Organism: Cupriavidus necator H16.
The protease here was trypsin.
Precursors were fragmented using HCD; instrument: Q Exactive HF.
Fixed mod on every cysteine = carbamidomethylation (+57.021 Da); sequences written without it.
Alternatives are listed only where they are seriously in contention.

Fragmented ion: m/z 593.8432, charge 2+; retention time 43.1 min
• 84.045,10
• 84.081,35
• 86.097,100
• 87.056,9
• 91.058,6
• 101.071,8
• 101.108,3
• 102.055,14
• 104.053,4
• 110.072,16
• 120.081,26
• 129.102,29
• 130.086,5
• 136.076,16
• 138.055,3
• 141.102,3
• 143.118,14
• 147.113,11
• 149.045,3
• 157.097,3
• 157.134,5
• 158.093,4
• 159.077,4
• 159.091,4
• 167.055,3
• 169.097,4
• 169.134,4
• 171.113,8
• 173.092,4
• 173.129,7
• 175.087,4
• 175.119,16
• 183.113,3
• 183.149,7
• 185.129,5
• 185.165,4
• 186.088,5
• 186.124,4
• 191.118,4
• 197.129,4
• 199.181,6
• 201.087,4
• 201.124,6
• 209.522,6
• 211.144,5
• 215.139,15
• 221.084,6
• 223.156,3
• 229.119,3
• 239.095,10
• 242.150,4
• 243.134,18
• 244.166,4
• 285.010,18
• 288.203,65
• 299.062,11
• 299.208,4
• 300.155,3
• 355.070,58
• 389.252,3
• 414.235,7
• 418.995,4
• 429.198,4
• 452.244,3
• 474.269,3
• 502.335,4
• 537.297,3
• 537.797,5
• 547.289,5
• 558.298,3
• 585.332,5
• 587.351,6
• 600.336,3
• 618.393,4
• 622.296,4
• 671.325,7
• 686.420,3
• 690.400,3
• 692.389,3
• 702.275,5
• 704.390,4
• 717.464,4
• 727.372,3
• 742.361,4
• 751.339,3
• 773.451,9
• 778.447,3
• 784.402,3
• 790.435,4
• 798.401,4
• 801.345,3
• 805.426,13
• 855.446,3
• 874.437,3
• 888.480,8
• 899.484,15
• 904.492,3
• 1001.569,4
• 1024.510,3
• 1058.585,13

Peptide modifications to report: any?
None to report.

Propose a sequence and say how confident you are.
{"KGIDSVLADLR": "confident"}

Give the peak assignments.
84.08 imm(K-NH3) | 86.10 imm(L/I) | 101.11 a1 | 158.09 y1-NH3 | 169.10 b2-NH3 | 175.12 y1 | 186.12 b2 | 288.20 y2 | 299.21 b3 | 300.16 LAD internal | 414.24 b4 | 474.27 y4 | 585.33 precursor-NH3++ | 587.35 y5 | 600.34 b6 | 686.42 y6 | 773.45 y7 | 888.48 y8 | 899.48 b9 | 1001.57 y9 | 1058.59 y10